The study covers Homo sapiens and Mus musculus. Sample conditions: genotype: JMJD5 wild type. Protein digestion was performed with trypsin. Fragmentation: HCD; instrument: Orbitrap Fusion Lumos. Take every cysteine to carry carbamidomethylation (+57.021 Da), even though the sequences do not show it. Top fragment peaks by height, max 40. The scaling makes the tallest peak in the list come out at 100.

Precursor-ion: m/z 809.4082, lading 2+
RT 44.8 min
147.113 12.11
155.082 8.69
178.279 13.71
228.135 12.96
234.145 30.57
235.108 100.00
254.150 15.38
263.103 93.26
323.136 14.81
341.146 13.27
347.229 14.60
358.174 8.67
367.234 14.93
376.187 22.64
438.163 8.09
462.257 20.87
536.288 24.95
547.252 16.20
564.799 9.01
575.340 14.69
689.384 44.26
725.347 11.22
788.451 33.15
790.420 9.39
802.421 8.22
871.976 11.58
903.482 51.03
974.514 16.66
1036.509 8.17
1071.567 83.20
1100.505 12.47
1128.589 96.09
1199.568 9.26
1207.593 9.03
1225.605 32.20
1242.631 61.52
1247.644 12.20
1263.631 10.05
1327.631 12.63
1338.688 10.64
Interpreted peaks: {"y1": 147.113, "y2": 234.145, "y3": 347.229, "y4": 462.257, "y5": 575.340, "y6": 689.384, "y7": 788.451, "y8": 903.482, "y9": 974.514, "y10": 1071.567, "y10^2+": 536.288, "y11": 1128.589, "y11^2+": 564.799, "y12": 1242.631, "b2": 263.103, "b3": 376.187, "b5": 547.252, "y12-NH3": 1225.605, "y13-NH3": 1338.688, "b3-H2O": 358.174, "a2": 235.108, "int GP": 155.082, "int LN": 228.135, "int GPAD": 341.146}
Ranked matches: {"DFLNGPADVNLDISK": "99%"}
Molecular formula: C71H112N18O25
Monoisotopic mass: 1616.8046 Da
Intensity explained: 82%
Cleavages seen: 13 of 14
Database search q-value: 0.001
Protein match: Intermembrane lipid transfer protein VPS13B (VPS13B, Q7Z7G8)
Species: Homo sapiens
Stretches of unproven order: D1-F2